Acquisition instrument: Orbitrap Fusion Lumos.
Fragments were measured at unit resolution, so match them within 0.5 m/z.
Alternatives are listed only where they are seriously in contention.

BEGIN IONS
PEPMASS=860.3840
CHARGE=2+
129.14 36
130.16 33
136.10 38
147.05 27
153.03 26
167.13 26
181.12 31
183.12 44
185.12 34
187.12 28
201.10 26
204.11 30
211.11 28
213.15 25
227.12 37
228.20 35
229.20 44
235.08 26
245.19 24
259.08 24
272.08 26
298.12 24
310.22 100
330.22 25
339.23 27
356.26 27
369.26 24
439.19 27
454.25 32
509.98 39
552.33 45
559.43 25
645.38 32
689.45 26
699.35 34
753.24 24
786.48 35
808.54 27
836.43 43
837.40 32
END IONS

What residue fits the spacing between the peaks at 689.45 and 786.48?
Spacing 97.03 -> proline (P), residue mass 97.05.

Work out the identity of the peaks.
689.45 -> y7; 786.48 -> y8 +P; 181.12 -> b2-H3PO4; 310.22 -> b3-H3PO4; 439.19 -> b4-H3PO4; 699.35 -> b6-H3PO4; 836.43 -> b7-H3PO4; 645.38 -> b12-H3PO4^2; 552.33 -> b5-H3PO4 or b10-H3PO4^2

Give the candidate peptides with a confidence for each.
T(ph)PEELFHPLGADSQV (prob. 99%)